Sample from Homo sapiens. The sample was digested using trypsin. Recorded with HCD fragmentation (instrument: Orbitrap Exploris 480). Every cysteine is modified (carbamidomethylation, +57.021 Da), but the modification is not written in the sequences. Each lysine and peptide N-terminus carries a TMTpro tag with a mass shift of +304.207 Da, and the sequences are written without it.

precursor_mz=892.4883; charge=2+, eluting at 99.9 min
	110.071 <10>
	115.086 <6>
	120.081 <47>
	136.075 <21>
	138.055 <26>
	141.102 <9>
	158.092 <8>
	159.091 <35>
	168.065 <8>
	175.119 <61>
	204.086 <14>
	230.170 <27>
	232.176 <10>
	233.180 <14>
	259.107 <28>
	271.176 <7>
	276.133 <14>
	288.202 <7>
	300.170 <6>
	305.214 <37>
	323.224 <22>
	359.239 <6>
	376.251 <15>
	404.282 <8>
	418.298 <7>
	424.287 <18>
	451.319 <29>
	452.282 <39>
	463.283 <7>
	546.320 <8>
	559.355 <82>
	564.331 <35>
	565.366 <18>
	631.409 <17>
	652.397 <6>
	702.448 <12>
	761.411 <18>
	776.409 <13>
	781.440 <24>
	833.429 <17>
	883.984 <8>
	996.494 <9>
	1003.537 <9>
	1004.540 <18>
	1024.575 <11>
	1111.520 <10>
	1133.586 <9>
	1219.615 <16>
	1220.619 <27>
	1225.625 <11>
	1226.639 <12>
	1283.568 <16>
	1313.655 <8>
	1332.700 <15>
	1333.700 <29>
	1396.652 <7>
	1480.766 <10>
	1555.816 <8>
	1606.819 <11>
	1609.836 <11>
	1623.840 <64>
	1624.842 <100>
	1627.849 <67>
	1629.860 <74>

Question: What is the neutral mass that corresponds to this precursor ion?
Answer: 1782.962 Da, the result of (m/z minus 1.00728) times 2.

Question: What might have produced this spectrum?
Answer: FLSEIESDSLALR - 0.99

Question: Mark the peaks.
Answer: {"immonium F": 120.081, "y1-NH3": 158.092, "y1": 175.119, "y2-NH3": 271.176, "y2": 288.202, "whole tag": 305.214, "y3": 359.239, "a1": 424.287, "b1": 452.282, "y5": 559.355, "b2": 565.366, "b3": 652.397, "y7": 761.411, "b4": 781.440, "precursor-NH3^2": 883.984, "y9": 1003.537, "y11": 1219.615, "b8": 1225.625, "b8 M+1": 1226.639, "y12": 1332.700}